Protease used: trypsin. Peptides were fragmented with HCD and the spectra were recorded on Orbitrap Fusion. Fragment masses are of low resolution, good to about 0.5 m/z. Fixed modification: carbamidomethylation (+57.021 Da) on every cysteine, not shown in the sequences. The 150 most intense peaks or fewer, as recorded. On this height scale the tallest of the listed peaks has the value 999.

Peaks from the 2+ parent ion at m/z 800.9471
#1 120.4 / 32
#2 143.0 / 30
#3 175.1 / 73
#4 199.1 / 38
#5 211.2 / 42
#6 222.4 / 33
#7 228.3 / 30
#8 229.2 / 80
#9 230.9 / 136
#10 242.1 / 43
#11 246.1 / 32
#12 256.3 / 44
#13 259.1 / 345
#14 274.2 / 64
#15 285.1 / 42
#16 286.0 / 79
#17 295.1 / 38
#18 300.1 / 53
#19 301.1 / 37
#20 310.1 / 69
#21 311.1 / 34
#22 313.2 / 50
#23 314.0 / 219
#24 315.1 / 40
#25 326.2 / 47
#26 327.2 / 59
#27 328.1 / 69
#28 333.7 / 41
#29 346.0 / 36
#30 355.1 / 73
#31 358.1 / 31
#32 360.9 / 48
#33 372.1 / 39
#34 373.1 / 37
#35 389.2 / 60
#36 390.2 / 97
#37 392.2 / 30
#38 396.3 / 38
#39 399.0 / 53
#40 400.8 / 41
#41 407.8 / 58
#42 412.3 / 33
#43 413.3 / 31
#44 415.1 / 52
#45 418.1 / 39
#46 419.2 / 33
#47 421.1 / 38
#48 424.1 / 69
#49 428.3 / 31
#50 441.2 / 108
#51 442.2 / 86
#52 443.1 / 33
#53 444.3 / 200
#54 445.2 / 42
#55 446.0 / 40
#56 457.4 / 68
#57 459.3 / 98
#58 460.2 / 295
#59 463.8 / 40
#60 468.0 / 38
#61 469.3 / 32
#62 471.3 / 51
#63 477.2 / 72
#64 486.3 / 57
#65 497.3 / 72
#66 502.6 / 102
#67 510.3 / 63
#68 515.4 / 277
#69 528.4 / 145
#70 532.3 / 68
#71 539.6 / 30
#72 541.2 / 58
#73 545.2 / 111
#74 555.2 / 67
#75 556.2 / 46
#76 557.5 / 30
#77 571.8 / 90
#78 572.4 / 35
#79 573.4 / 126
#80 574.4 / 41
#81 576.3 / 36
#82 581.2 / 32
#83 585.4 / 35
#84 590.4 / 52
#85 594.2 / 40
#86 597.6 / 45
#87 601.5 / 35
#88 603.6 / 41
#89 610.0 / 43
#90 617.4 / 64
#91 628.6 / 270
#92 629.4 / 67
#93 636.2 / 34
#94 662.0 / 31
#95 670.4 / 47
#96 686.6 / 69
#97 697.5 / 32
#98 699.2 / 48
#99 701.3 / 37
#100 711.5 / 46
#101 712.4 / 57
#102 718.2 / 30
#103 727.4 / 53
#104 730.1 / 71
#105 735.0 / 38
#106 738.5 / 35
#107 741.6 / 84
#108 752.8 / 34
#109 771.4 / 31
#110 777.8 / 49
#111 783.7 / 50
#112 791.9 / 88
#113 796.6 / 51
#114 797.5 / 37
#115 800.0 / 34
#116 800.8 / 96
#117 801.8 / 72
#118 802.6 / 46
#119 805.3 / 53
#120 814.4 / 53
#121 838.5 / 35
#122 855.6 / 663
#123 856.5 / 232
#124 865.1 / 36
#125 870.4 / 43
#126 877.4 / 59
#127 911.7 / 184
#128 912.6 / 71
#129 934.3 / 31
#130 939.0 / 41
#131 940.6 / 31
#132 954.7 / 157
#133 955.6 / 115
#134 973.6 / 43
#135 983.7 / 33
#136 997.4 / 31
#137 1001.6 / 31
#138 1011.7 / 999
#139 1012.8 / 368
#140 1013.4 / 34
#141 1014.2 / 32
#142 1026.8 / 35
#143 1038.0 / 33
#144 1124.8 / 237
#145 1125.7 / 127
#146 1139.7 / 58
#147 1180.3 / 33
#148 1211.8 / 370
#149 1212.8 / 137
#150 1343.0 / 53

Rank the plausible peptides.
SGNMSLGVNLLAGLVR (confident, 99%)

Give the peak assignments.
y1+ = 175.1; y2+ = 274.2; y4+ = 444.3; y5+ = 515.4; y6+ = 628.6; y7+ = 741.6; y8+ = 855.6; y9+ = 954.7; y10+ = 1011.7; y11+ = 1124.8; y12+ = 1211.8; b3+ = 259.1; b4+ = 390.2; b5+ = 477.2; b6+ = 590.4; y2-H2O+ = 256.3; y8-NH3+ = 838.5; b3-NH3+ = 242.1; b5-H2O+ = 459.3; b5-NH3+ = 460.2; b6-NH3+ = 573.4; b12-H2O+ = 1139.7; precursor-H2O++ = 791.9; y4+ 13C = 445.2; b6-NH3+ 13C = 574.4; y8+ 13C = 856.5; y9+ 13C = 955.6; y10+ 13C = 1012.8; y11+ 13C = 1125.7; y12+ 13C = 1212.8